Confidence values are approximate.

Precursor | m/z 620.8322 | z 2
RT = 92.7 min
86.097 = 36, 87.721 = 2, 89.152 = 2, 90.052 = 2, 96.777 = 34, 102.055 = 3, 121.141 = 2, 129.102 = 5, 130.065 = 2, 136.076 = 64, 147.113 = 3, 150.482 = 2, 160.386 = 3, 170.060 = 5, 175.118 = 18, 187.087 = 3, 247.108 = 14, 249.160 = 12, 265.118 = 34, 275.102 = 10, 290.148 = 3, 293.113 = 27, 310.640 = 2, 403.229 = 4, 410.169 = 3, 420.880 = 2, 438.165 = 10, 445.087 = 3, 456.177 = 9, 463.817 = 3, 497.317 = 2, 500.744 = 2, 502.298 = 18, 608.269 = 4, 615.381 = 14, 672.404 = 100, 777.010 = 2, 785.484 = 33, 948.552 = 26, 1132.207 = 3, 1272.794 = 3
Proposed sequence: EYYIGLVLDR
Confidence: 0.99
Competing matches: n/a
Chemical formula: C58H89N13O17
Precursor error: -0.1 ppm
Intensity explained: 78%
Backbone bonds with an ion: 8 of 9
Taxon: Bacillus subtilis
Measured neutral mass: 1239.650 Da
Peak assignments:
86.097	L/I immonium
102.055	a1
136.076	Y immonium
175.118	y1
265.118	a2
275.102	b2-H2O
290.148	y2
293.113	b2
403.229	y3
438.165	b3-H2O
456.177	b3
502.298	y4
608.269	b5-H2O
615.381	y5
672.404	y6
785.484	y7
948.552	y8

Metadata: Organisms in this study: Escherichia coli and Bacillus subtilis subsp. subtilis 6051-HGW. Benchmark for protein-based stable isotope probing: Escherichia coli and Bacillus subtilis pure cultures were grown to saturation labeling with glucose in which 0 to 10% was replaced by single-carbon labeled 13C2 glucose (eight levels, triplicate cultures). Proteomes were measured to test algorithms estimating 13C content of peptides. Conditions of this sample: strain: ATCC 6051; material: cells; medium: Bacillus minimal medium with glucose; treatment: glucose-2-13C labeling; dose: 0% 13C2 glucose (natural abundance). The digestion used trypsin. Mass spectrometer: Q Exactive Plus. Fragmentation method: HCD.